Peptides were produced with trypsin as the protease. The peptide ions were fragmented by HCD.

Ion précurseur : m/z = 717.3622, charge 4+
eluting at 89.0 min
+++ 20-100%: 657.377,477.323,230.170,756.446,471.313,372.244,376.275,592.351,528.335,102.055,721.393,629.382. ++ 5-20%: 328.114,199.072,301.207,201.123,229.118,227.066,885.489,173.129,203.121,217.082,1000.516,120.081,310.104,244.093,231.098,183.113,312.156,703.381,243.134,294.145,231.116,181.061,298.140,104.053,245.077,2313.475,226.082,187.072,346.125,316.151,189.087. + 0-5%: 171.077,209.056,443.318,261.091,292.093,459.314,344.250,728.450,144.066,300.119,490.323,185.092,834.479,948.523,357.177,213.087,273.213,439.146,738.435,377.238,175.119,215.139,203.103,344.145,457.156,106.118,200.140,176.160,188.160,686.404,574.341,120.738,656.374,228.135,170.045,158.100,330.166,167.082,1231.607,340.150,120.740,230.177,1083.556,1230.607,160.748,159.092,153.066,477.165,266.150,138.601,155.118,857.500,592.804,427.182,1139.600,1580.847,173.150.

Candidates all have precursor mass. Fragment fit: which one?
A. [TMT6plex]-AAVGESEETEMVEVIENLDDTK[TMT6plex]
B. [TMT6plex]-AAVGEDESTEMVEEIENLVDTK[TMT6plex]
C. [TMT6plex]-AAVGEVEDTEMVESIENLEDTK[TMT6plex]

Candidate C: [TMT6plex]-AAVGEVEDTEMVESIENLEDTK[TMT6plex]. A count of matched b and y ions gives 8 for A, 8 for B and 15 for C.

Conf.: 99%
Peak assignments: 102.055 is Imm-E, 104.053 is Imm-M, 173.129 is int SI-CO, 183.113 is int SI-H2O, 187.072 is int GE, 189.087 is int DT-CO, 199.072 is int DT-H2O, 200.140 is int NL-CO, 201.123 is int SI, 203.103 is int TE-CO, 203.121 is int MV-CO, 213.087 is int TE-H2O, 215.139 is int IE-CO, 217.082 is int DT, 226.082 is int EN-H2O, 227.066 is int ED-H2O, 228.135 is int NL, 229.118 is int EV, 230.170 is cleaved tag, 231.098 is int TE, 231.116 is int MV, 243.134 is int IE, 244.093 is int EN, 245.077 is int ED, 261.091 is int EM, 273.213 is a1, 298.140 is int VES-H2O, 301.207 is b1, 312.156 is int ESI-H2O, 316.151 is int VES, 328.114 is int EDT-H2O, 330.166 is int ESI, 344.145 is int VED, 344.250 is a2, 346.125 is int EDT, 357.177 is int IEN, 372.244 is b2, 376.275 is y1, 443.318 is a3, 459.314 is y2-H2O, 471.313 is b3, 477.165 is int DTEM, 477.323 is y2, 528.335 is b4, 574.341 is y3-H2O, 592.351 is y3, 629.382 is a5, 657.377 is b5, 703.381 is y4-H2O, 721.393 is y4, 728.450 is a6, 738.435 is b6-H2O, 756.446 is b6, 834.479 is y5, 885.489 is b7, 948.523 is y6, 1000.516 is b8, 1083.556 is b9-H2O, 1230.607 is b10, 1231.607 is b10 M+1